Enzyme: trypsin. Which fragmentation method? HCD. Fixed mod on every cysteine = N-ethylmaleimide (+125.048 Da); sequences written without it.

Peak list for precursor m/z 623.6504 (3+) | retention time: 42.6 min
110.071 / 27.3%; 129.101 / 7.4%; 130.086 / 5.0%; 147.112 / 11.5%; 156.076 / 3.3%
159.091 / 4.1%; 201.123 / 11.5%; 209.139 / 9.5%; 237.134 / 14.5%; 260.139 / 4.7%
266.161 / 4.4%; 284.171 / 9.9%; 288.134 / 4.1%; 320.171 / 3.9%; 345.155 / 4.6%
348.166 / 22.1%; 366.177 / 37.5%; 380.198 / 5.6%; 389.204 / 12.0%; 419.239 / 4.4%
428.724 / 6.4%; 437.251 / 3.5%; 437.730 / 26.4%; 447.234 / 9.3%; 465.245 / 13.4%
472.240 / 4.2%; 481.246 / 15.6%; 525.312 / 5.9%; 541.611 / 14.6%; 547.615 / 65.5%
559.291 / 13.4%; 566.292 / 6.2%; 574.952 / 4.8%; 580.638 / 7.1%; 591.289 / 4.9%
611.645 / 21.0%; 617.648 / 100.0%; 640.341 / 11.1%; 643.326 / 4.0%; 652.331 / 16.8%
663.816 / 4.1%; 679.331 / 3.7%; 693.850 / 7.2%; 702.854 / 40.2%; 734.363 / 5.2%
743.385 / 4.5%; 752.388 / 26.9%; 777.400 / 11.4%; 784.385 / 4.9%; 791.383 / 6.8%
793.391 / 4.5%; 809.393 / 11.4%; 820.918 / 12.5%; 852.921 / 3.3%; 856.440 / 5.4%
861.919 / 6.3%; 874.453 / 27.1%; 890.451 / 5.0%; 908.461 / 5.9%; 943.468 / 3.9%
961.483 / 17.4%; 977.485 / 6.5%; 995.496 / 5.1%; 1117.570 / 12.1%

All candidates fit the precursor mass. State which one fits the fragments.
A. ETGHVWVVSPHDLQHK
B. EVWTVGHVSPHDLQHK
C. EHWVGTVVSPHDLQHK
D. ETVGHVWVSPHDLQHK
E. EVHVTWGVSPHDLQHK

E, that is, EVHVTWGVSPHDLQHK. Matches (b and y ions) = 15 for A, 16 for B, 15 for C, 15 for D and 23 for E.

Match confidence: very strong
Annotation:
110.071 immonium H
129.101 y1-H2O
130.086 y1-NH3
147.112 y1
159.091 immonium W
201.123 a2
209.139 int VH-CO
237.134 int VH
260.139 int TW-CO
266.161 y2-H2O
284.171 y2
288.134 int TW
345.155 int TWG
348.166 b3-H2O
366.177 b3
380.198 y6-H2O^2
389.204 y6^2
428.724 y7-H2O^2
437.251 a4
437.730 y7^2
447.234 b4-H2O
465.245 b4
472.240 y8-H2O^2
481.246 y8^2
525.312 y4
547.615 y14^3
559.291 y10^2
566.292 b5
580.638 y15^3
591.289 int PHDLQ
617.648 precursor-H2O^3
640.341 y5
643.326 y11-H2O^2
652.331 y11^2
663.816 b12-H2O^2
693.850 y12-H2O^2
702.854 y12^2
734.363 b6-H2O
743.385 y13-H2O^2
777.400 y6
784.385 b14-H2O^2
791.383 b7-H2O
793.391 b14^2
809.393 b7
820.918 y14^2
852.921 b15-H2O^2
856.440 y7-H2O
861.919 b15^2
874.453 y7
890.451 b8-H2O
908.461 b8
943.468 y8-H2O
961.483 y8
977.485 b9-H2O
995.496 b9
1117.570 y10